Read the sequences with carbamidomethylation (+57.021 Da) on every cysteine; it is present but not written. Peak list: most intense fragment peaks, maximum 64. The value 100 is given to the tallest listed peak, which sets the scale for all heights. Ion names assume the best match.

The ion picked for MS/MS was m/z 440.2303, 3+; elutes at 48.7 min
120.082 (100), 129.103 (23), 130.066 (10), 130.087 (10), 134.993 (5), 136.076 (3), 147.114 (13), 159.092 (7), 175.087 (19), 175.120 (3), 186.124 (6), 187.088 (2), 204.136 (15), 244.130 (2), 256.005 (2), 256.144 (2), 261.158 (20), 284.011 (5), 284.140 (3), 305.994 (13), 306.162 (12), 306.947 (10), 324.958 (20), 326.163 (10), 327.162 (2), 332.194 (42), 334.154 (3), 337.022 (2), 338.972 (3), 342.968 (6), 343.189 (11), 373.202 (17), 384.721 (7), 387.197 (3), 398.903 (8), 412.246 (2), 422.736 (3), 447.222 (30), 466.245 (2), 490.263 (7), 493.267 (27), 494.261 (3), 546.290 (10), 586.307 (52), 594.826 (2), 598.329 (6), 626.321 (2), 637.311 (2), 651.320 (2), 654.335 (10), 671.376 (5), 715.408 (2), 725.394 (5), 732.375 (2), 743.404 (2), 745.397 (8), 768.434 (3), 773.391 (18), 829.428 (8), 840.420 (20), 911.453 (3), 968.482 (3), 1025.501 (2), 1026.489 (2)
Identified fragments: y1 (147.114), y2 (204.136), y3 (261.158), y4 (332.194), y5 (447.222), y6 (546.290), y7 (732.375), y8 (829.428), y9++ (493.267), y10++ (586.307), b2 (334.154), b3 (490.263), b5 (773.391), b5++ (387.197), y1-H2O (129.103), y1-NH3 (130.087), y2-H2O (186.124), y3-NH3 (244.130), a2 (306.162), a5 (745.397), int. PW-CO (256.144), int. PW (284.140), int. WR (343.189), int. WRPW (626.321), F immonium (120.082), W immonium (159.092)
Candidate: FWRPWVDAGGK
Chance of being right: 99%
Competing matches: none close
Mods: none | Molecular formula: C64H87N17O14 | Precursor error: +5.5 ppm

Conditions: The sample comes from Homo sapiens. Fragmentation | HCD.